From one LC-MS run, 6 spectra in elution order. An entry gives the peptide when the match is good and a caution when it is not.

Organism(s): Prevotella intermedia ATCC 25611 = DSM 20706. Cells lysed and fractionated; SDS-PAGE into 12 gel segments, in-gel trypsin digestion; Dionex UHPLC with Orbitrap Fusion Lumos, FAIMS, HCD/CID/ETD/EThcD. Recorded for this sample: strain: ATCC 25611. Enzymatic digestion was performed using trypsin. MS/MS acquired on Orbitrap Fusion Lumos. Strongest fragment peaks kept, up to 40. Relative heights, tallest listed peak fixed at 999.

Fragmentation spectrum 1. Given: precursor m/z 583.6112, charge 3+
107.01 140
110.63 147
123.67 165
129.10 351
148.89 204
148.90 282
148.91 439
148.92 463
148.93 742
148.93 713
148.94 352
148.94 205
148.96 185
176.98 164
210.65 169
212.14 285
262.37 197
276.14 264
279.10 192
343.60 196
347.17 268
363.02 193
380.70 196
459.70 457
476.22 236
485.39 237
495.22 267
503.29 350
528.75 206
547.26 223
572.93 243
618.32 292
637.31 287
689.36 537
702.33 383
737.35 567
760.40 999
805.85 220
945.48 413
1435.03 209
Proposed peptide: M(+15.99)KAEAEQNAAADKAER (confidence 0.99)
What each peak is:
107.01 140 ?
110.63 147 ?
123.67 165 ?
129.10 351 ?
148.89 204 ?
148.90 282 ?
148.91 439 ?
148.92 463 ?
148.93 742 ?
148.93 713 ?
148.94 352 ?
148.94 205 ?
148.96 185 ?
176.98 164 ?
210.65 169 ?
212.14 285 b2-CH4SO
262.37 197 ?
276.14 264 b2
279.10 192 ?
343.60 196 ?
347.17 268 b3
363.02 193 ?
380.70 196 y7++
459.70 457 b8++
476.22 236 b4
485.39 237 ?
495.22 267 b9++
503.29 350 y4
528.75 206 y10-NH3++
547.26 223 b5
572.93 243 ?
618.32 292 y5
637.31 287 y12++
689.36 537 y6
702.33 383 ?
737.35 567 y14++
760.40 999 y7
805.85 220 ?
945.48 413 y9
1435.03 209 ?

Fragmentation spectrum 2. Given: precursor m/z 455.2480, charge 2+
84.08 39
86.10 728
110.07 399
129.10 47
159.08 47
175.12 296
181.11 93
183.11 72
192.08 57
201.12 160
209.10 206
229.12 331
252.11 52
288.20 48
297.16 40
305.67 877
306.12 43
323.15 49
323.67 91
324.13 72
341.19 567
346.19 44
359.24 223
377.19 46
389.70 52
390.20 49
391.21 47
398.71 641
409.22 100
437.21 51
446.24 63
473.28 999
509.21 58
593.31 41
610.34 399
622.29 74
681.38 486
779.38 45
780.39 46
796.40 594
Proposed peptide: IDAHNALR (confidence 0.99)
What each peak is:
84.08 39 ?
86.10 728 imm. L/I
110.07 399 imm. H
129.10 47 ?
159.08 47 ?
175.12 296 y1
181.11 93 int AH-CO
183.11 72 ?
192.08 57 ?
201.12 160 a2
209.10 206 int AH
229.12 331 b2
252.11 52 int HN
288.20 48 y2
297.16 40 y5-NH3++
305.67 877 y5++
306.12 43 ?
323.15 49 int AHN
323.67 91 ?
324.13 72 int DAH
341.19 567 y6++
346.19 44 ?
359.24 223 y3
377.19 46 ?
389.70 52 y7-H2O++
390.20 49 y7-NH3++
391.21 47 ?
398.71 641 y7++
409.22 100 a4
437.21 51 b4
446.24 63 p-H2O++
473.28 999 y4
509.21 58 ?
593.31 41 y5-NH3
610.34 399 y5
622.29 74 b6
681.38 486 y6
779.38 45 y7-NH3
780.39 46 y7-NH3 isotope
796.40 594 y7

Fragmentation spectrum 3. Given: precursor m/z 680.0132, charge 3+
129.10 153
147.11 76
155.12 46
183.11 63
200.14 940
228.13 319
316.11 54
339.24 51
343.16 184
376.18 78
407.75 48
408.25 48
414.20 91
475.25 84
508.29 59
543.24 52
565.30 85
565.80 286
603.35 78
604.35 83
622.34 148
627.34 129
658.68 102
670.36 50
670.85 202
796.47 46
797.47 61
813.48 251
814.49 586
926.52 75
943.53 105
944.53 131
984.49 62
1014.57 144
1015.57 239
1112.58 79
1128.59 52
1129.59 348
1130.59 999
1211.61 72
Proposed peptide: KLQQQLQETGFKGEEM(+15.99)K (confidence 0.60); else none of these (confidence 0.40)
What each peak is:
129.10 153 y1-H2O
147.11 76 y1
155.12 46 ?
183.11 63 ?
200.14 940 ?
228.13 319 ?
316.11 54 ?
339.24 51 ?
343.16 184 ?
376.18 78 ?
407.75 48 ?
408.25 48 ?
414.20 91 ?
475.25 84 ?
508.29 59 ?
543.24 52 ?
565.30 85 ?
565.80 286 ?
603.35 78 ?
604.35 83 ?
622.34 148 ?
627.34 129 ?
658.68 102 p-CH4SO+++
670.36 50 ?
670.85 202 ?
796.47 46 ?
797.47 61 ?
813.48 251 ?
814.49 586 ?
926.52 75 ?
943.53 105 ?
944.53 131 ?
984.49 62 ?
1014.57 144 ?
1015.57 239 ?
1112.58 79 ?
1128.59 52 ?
1129.59 348 ?
1130.59 999 ?
1211.61 72 ?

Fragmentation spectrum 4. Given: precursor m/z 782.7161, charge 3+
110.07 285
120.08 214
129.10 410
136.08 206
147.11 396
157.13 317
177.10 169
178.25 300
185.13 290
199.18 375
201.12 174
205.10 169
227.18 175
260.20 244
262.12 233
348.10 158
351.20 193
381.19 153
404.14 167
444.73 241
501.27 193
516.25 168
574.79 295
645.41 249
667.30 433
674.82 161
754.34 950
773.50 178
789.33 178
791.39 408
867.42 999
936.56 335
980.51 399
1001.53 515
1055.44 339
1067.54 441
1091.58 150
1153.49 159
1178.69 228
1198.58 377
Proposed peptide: IADYKAEPIM(+15.99)MSLLSSNDFGK (confidence 0.98)
What each peak is:
110.07 285 ?
120.08 214 imm. F
129.10 410 y1-H2O
136.08 206 imm. Y
147.11 396 y1
157.13 317 a2
177.10 169 int FG-CO
178.25 300 ?
185.13 290 b2
199.18 375 int LL-CO
201.12 174 int SL
205.10 169 int FG
227.18 175 int LL
260.20 244 ?
262.12 233 ?
348.10 158 ?
351.20 193 y3
381.19 153 ?
404.14 167 int SSND
444.73 241 b8++
501.27 193 b9++
516.25 168 ?
574.79 295 b10++
645.41 249 ?
667.30 433 y6
674.82 161 b12-H2O++
754.34 950 y7
773.50 178 ?
789.33 178 ?
791.39 408 b7
867.42 999 y8
936.56 335 ?
980.51 399 y9
1001.53 515 b9
1055.44 339 ?
1067.54 441 y10
1091.58 150 ?
1153.49 159 ?
1178.69 228 ?
1198.58 377 y11
Another precursor seems to contribute: LMAAELYKPFIIR, 2+, precursor 782.95. Ions: b5 516.25, y5 645.41, y6 773.50, y7 936.56, y9 1178.69

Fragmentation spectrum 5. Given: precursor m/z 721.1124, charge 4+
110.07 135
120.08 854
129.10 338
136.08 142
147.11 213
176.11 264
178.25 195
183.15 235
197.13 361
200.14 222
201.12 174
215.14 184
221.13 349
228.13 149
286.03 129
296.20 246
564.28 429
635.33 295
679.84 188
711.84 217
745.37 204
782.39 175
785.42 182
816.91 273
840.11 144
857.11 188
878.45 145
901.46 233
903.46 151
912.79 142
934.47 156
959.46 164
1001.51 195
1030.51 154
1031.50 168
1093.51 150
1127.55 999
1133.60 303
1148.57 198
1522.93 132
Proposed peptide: FTDIRPGFVDTPLLSESSHFPM(+15.99)LMK (confidence 0.50); else FTDIRPGFVDTPLLSESSHFPMLM(+15.99)K (confidence 0.40)
The doubt is over which residue is modified.
What each peak is, assuming the first:
110.07 135 imm. H
120.08 854 imm. F
129.10 338 y1-H2O
136.08 142 ?
147.11 213 y1
176.11 264 ?
178.25 195 ?
183.15 235 ?
197.13 361 ?
200.14 222 ?
201.12 174 ?
215.14 184 ?
221.13 349 a2
228.13 149 ?
286.03 129 ?
296.20 246 ?
564.28 429 ?
635.33 295 y5
679.84 188 y12-CH4SO++
711.84 217 y12++
745.37 204 ?
782.39 175 y6
785.42 182 ?
816.91 273 y14++
840.11 144 y22+++
857.11 188 ?
878.45 145 y23+++
901.46 233 ?
903.46 151 ?
912.79 142 ?
934.47 156 b8
959.46 164 ?
1001.51 195 ?
1030.51 154 ?
1031.50 168 ?
1093.51 150 y9
1127.55 999 ?
1133.60 303 ?
1148.57 198 b10
1522.93 132 ?

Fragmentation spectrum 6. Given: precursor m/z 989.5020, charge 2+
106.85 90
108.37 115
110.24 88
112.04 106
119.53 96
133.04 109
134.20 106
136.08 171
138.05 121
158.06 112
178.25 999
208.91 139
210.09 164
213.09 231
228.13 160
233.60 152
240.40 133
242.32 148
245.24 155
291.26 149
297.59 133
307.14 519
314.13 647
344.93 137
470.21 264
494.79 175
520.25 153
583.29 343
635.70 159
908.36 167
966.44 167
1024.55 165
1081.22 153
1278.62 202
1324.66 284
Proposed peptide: TPDLGGINNTIEAVLYC(+57.02)K (confidence 0.90)
What each peak is:
106.85 90 ?
108.37 115 ?
110.24 88 ?
112.04 106 ?
119.53 96 ?
133.04 109 imm. C(cam)
134.20 106 ?
136.08 171 imm. Y
138.05 121 ?
158.06 112 ?
178.25 999 ?
208.91 139 ?
210.09 164 ?
213.09 231 ?
228.13 160 int LGG
233.60 152 ?
240.40 133 ?
242.32 148 ?
245.24 155 ?
291.26 149 ?
297.59 133 ?
307.14 519 y2
314.13 647 b3
344.93 137 ?
470.21 264 y3
494.79 175 ?
520.25 153 ?
583.29 343 y4
635.70 159 ?
908.36 167 ?
966.44 167 b10-NH3
1024.55 165 ?
1081.22 153 ?
1278.62 202 b13-H2O
1324.66 284 y11